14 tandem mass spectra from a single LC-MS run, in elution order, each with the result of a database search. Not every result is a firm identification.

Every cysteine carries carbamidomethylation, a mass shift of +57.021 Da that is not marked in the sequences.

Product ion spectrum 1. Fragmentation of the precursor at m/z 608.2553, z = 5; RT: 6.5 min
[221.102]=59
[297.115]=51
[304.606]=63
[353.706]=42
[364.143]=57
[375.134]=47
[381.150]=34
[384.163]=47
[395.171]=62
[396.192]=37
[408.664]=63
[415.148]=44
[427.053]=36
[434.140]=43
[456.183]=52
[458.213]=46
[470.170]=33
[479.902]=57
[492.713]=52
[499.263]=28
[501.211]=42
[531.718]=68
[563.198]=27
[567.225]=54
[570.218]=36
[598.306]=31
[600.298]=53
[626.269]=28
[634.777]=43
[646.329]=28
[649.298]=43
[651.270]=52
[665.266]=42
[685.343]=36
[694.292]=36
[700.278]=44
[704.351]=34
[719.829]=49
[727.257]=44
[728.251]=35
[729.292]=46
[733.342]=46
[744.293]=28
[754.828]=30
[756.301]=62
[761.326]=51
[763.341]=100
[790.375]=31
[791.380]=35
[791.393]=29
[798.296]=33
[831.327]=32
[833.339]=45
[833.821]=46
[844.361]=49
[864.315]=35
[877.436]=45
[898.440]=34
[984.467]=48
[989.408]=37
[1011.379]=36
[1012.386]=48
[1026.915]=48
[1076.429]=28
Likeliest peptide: unknown
Observed mass: 3036.240 Da

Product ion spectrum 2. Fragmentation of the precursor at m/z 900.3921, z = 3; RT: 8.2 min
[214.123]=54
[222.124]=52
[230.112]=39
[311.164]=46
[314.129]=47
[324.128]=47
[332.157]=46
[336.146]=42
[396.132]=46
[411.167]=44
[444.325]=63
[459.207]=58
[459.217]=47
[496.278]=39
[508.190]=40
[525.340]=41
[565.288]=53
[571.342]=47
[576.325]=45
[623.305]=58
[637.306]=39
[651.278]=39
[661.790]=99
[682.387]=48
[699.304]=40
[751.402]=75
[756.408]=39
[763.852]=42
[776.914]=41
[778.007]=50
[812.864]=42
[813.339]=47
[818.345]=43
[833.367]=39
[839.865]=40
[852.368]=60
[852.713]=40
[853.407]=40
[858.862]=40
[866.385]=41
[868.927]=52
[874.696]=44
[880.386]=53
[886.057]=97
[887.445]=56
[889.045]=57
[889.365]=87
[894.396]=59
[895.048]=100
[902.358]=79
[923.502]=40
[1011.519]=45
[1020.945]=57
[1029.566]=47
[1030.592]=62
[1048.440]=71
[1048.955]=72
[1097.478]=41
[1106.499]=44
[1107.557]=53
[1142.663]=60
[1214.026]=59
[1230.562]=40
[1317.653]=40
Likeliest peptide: no reliable match
Observed mass: 2698.154 Da

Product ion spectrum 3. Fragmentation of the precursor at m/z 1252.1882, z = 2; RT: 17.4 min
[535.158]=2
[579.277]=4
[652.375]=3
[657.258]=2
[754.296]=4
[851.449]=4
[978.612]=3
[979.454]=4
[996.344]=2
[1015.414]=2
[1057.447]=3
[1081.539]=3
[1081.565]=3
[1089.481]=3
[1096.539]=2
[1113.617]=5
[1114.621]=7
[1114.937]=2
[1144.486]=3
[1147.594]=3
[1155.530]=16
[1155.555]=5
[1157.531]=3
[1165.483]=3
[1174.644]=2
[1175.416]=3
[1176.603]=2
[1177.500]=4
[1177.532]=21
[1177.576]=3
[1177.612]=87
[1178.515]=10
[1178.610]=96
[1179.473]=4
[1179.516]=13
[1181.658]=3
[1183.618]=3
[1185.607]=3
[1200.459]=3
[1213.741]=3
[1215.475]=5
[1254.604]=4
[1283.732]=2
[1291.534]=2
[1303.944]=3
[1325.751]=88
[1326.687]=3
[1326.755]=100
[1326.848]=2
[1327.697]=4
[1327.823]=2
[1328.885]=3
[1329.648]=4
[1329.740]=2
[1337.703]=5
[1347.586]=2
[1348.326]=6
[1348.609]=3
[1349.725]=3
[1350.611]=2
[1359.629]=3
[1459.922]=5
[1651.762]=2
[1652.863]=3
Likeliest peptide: none found
Observed mass: 2502.362 Da

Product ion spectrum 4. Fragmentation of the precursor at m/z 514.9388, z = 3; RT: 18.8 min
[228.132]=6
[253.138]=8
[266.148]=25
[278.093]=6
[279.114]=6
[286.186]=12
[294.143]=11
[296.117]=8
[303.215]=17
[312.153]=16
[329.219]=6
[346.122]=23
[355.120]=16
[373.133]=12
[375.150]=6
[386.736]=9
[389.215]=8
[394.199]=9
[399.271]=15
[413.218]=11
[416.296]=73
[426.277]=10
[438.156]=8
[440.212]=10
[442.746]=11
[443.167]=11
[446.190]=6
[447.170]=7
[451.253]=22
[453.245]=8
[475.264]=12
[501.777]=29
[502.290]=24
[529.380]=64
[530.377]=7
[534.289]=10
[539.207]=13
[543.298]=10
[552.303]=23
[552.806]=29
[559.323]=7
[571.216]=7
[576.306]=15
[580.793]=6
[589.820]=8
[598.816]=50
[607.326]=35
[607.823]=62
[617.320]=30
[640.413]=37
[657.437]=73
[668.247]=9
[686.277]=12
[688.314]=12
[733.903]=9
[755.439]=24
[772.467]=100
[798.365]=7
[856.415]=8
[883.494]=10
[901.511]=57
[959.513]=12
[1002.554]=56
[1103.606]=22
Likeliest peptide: GGDGQINEQVEKLR
P(correct): 0.30
Observed mass: 1541.795 Da
Matched peaks: y6 772.467 | y3 416.296 | y7 901.511 | y6-NH3 755.439 | y7++ 451.253 | y3-NH3 399.271 | y7-NH3++ 442.746 | y7-H2O 883.494 | y6++ 386.736

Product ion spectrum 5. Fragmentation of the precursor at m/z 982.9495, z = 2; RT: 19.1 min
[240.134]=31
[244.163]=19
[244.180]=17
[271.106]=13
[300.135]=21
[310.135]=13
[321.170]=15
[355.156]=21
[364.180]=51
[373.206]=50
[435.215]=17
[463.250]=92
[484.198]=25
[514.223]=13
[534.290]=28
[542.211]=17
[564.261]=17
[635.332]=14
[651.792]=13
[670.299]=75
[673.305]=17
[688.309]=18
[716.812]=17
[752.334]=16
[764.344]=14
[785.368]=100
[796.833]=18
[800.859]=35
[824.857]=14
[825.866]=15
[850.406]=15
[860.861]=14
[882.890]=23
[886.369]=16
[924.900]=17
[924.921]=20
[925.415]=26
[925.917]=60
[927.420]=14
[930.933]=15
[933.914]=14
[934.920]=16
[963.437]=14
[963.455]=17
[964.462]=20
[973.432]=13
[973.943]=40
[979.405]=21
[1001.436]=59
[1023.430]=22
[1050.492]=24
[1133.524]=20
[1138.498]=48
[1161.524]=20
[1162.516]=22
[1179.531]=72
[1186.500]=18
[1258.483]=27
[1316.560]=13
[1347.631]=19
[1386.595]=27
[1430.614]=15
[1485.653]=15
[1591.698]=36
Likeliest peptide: no peptide assigned
Observed mass: 1963.884 Da
A peptide near this m/z would explain some peaks: SLYVAEYHSEPAEDEKP, 2+, precursor 982.45. Ions: y2 244.163 | y3 373.206 | b5 534.290 | y7 785.368 | b8 963.455 | y9 1001.436 | b9 1050.492 | y10 1138.498 | b10 1179.531 | y12 1430.614 | b14 1591.698

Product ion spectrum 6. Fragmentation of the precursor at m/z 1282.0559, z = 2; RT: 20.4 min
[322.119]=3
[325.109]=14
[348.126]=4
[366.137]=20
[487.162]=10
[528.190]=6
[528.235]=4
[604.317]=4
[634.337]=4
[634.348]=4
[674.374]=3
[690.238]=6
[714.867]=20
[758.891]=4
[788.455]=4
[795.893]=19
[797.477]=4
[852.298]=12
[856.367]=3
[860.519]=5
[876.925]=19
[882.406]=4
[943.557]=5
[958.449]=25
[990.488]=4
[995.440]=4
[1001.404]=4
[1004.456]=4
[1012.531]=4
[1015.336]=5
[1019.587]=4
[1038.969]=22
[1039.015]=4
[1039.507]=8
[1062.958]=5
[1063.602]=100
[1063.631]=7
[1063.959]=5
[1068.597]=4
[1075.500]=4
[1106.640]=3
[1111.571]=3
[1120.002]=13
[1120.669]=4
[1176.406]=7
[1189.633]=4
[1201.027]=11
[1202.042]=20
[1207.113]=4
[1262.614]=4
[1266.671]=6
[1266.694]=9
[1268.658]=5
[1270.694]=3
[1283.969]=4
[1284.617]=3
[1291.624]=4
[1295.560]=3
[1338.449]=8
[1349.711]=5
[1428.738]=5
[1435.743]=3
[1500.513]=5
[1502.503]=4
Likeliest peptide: no confident match
Observed mass: 2562.097 Da

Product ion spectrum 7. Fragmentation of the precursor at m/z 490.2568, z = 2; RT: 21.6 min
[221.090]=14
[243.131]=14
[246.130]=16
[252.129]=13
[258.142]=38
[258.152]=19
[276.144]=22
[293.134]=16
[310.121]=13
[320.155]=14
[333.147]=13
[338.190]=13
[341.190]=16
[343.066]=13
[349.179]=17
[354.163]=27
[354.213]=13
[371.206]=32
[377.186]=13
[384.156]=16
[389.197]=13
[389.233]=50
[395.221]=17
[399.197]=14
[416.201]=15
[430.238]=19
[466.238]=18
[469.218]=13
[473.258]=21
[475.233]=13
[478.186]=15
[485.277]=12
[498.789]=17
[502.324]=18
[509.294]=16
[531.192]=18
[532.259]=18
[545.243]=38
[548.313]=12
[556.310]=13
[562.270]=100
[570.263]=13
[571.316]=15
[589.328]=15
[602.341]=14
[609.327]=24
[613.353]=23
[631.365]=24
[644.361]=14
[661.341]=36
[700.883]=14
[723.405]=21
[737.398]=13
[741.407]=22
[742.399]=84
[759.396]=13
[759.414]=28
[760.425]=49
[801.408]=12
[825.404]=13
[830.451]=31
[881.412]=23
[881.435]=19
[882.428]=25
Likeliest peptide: SNFELLEK
P(correct): 0.40
Observed mass: 978.499 Da
Matched peaks: y3 389.233 | y6-H2O 760.425 | y2-H2O 258.142 | y5 631.365 | y5-H2O 613.353 | y4 502.324 | b4 478.186

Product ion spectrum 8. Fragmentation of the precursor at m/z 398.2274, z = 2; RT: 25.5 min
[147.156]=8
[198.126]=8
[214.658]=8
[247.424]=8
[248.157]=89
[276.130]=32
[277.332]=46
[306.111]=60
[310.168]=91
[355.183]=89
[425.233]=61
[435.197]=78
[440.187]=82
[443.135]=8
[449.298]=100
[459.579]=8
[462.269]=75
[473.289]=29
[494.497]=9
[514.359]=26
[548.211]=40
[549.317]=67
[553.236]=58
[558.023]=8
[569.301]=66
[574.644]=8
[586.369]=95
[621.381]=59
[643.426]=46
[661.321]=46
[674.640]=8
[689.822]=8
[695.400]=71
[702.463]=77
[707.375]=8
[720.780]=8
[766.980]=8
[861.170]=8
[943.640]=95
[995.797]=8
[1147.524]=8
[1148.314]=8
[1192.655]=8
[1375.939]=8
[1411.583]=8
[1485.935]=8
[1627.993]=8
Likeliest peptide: no reliable match
Observed mass: 794.440 Da

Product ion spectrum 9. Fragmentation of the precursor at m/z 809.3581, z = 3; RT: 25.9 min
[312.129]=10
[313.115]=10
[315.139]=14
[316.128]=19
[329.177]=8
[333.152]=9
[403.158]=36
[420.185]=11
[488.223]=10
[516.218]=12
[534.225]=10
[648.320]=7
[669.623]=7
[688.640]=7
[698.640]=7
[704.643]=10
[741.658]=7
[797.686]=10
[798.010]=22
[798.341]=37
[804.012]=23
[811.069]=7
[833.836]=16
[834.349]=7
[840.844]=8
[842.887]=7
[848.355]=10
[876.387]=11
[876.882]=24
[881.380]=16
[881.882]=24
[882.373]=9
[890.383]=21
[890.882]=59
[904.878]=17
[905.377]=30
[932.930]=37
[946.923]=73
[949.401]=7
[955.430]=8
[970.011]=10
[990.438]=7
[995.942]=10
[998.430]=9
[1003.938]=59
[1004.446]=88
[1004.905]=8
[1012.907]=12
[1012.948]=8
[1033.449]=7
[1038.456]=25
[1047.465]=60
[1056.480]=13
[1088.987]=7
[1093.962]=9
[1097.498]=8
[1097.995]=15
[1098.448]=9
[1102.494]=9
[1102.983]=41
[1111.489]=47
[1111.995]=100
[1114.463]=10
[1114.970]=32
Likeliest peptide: AGGFSGGRSSCGSGFGSGYGGSLGGSR
P(correct): 0.35
Observed mass: 2425.052 Da
Matched peaks: y24-H2O++ 1111.995 | y22++ isotope 1004.446 | y20++ 946.923 | y23++ 1047.465 | y22++ 1003.938 | y23-H2O++ 1038.456 | b4-H2O 315.139 | b7-H2O 516.218 | b5 420.185 | b7 534.225 | b4 333.152

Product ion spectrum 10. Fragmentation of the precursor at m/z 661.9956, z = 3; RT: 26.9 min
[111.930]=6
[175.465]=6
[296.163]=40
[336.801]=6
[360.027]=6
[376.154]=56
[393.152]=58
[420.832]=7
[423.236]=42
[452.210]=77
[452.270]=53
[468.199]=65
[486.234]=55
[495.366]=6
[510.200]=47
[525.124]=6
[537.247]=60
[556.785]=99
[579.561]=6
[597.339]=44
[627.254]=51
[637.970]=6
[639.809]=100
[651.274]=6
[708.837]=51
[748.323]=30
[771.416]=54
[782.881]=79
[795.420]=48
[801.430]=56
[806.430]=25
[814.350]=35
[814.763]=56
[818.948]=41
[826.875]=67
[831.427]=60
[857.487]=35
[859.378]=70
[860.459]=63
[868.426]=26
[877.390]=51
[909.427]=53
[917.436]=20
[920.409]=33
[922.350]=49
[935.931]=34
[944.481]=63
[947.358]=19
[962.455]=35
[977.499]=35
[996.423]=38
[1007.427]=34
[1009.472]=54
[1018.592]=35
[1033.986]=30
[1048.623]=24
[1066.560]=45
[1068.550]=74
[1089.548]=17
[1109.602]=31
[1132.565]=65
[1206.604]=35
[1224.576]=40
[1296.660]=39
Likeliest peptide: no confident match
Observed mass: 1982.965 Da

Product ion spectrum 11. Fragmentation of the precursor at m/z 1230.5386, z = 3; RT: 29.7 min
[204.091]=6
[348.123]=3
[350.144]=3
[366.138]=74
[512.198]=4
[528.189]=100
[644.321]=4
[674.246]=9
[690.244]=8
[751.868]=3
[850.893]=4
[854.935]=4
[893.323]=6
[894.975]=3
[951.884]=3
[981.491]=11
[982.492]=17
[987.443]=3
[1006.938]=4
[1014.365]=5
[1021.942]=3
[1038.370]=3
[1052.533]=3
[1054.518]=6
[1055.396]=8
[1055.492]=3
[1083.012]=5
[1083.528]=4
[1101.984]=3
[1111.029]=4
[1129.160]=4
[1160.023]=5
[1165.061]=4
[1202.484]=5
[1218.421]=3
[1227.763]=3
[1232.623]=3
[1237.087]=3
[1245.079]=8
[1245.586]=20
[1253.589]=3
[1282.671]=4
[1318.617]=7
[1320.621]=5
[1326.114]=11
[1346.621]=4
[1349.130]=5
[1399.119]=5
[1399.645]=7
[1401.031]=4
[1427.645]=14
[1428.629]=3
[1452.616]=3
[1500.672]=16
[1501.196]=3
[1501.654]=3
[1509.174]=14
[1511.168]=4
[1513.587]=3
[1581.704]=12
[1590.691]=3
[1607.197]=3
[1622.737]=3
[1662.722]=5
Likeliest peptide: unidentified
Observed mass: 3688.594 Da

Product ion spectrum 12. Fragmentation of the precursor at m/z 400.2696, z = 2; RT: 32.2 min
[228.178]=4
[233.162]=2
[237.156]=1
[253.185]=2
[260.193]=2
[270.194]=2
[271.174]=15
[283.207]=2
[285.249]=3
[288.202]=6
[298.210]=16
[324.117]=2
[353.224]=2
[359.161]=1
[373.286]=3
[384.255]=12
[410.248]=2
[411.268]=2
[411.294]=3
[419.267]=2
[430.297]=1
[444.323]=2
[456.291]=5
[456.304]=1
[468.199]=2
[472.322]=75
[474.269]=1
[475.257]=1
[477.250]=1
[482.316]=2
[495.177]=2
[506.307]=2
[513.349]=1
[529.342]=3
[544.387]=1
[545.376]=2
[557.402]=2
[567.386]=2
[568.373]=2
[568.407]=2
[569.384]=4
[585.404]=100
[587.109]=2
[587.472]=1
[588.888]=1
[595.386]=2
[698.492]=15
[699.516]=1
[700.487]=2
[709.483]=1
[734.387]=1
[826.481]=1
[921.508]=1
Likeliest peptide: TLLAILR
P(correct): 0.70
Observed mass: 798.525 Da
Matched peaks: y5 585.404 | y4 472.322 | y2-NH3 271.174 | y6 698.492 | y3-NH3 384.255 | y2 288.202 | int LLAI 411.294 | y2-H2O 270.194 | y5-NH3 568.373

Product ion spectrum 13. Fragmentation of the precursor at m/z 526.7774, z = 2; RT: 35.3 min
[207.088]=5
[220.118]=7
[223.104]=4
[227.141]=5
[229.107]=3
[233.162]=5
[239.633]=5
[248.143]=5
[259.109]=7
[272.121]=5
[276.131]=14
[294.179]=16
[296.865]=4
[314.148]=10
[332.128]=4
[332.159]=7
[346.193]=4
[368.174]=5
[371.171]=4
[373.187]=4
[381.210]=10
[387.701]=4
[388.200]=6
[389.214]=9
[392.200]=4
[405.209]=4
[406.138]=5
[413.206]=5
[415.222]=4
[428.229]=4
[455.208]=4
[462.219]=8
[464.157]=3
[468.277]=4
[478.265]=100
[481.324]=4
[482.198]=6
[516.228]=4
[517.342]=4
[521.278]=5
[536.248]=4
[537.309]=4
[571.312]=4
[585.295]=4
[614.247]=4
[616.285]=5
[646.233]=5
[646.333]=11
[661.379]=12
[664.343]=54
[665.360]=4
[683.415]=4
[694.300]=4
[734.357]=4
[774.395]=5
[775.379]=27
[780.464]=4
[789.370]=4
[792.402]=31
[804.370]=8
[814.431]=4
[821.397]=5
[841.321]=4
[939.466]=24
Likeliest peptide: unassigned
Observed mass: 1051.540 Da

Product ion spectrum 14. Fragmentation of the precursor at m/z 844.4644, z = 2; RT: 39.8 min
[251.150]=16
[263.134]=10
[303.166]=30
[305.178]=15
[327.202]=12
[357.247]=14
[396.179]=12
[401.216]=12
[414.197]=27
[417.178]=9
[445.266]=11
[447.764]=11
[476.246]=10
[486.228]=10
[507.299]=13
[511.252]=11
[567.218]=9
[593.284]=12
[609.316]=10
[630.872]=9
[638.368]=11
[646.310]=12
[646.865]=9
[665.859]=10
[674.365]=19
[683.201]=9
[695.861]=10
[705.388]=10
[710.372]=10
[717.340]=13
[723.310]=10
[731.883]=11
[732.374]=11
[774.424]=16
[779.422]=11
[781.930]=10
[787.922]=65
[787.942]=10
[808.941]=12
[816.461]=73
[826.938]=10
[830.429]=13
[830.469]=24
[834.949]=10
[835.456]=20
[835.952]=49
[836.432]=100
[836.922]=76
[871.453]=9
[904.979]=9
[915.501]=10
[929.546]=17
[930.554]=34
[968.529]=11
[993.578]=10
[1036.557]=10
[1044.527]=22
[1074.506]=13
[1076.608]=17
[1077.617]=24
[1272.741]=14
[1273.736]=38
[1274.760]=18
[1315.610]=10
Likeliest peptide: unassigned
Observed mass: 1686.914 Da
A peptide near this m/z would explain some peaks: LGDQPVFLPTQMLVK, 2+, precursor 843.46. Ions: b4 414.197 | b5 511.252 | y7 816.461 | y8 929.546 | y11 1272.741

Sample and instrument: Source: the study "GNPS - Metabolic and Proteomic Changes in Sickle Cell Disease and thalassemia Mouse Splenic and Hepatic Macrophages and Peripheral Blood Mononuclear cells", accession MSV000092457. organism=Mus musculus. The study asks how macrophage metabolism and proteome are reprogrammed in two mouse models of beta-globin disorders: Berkeley sickle cell mice (Berk-ss) and beta-thalassemia mice (Hbbth3/+). Both are compared with background C57BL6/J mice. Spleen macrophages, liver macrophages and peripheral blood mononuclear cells were profiled by metabolomics and proteomics. Experimental condition: material: spleen macrophages; health: beta-thalassemia; genotype: Hbbth3/+ (heterozygous beta1/beta2 globin deletion). Digestion protease: trypsin. The instrument in this experiment was timsTOF Pro 2.